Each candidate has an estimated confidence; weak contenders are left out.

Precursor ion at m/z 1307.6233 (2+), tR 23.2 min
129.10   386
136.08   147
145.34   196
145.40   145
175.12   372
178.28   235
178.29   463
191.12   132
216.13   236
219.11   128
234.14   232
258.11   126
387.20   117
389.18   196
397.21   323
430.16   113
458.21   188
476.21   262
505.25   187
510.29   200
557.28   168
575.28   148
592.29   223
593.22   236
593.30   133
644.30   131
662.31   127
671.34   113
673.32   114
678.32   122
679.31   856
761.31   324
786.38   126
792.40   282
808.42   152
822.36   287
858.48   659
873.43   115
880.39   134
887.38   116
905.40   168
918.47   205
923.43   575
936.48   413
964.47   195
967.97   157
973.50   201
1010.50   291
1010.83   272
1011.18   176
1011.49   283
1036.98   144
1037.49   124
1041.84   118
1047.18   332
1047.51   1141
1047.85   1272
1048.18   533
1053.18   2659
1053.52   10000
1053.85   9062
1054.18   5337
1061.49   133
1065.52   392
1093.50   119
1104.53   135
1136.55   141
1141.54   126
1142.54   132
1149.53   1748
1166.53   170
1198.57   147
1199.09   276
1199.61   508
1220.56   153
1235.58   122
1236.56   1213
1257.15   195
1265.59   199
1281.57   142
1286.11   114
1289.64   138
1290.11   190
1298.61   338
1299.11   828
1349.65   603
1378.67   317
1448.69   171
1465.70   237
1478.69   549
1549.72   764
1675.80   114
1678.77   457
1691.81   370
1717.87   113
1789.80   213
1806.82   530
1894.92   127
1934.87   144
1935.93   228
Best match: AFSTSVSKQEAELSPEMISSGSWR
Posterior probability: 99%
Modified residues: none
Molecular formula: C112H176N30O40S
From protein: Phenylalanine--tRNA ligase alpha subunit (Farsa, Q8C0C7)
Residues: 180-203
Organism: Mus musculus
Measured neutral mass: 2613.232 Da
Order taken from the database: A1-F2, S3-T4, S5-V6, P15-E16, G21-W23
Identified fragments: 175.12: y1; 191.12: a2; 219.11: b2; 389.18: b4-H2O; 476.21: b5-H2O; 505.25: y4; 575.28: b6-H2O; 592.29: y5; 662.31: b7-H2O; 679.31: y6; 792.40: y7; 808.42: b8; 918.47: b9-H2O; 923.43: y8; 936.48: b9; 967.97: y17 2+; 1011.49: y18 2+; 1047.51: b10-H2O; 1065.52: b10; 1104.53: y20 2+; 1136.55: b11; 1149.53: y10; 1198.57: y22 2+; 1220.56: b23 2+; 1236.56: y11; 1265.59: b12; 1298.61: precursor-H2O 2+; 1299.11: precursor-NH3 2+; 1349.65: y12; 1378.67: b13; 1448.69: b14-NH3; 1465.70: b14; 1478.69: y13; 1549.72: y14; 1678.77: y15; 1691.81: b16; 1789.80: y16-NH3; 1806.82: y16; 1935.93: b18

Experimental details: Origin (species): Mus musculus. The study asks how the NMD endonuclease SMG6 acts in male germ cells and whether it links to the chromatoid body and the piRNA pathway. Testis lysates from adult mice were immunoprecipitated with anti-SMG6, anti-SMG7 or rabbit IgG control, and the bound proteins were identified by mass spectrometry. Conditions of this sample: material: chromatoid body from testis; genotype: control (Smg6 floxed, Ngn3-Cre negative); extract: DDX4 immunoprecipitation (chromatoid body isolation). Protease for the digest: trypsin. The mass spectrometer used was LTQ Orbitrap Elite, with HCD as the fragmentation method.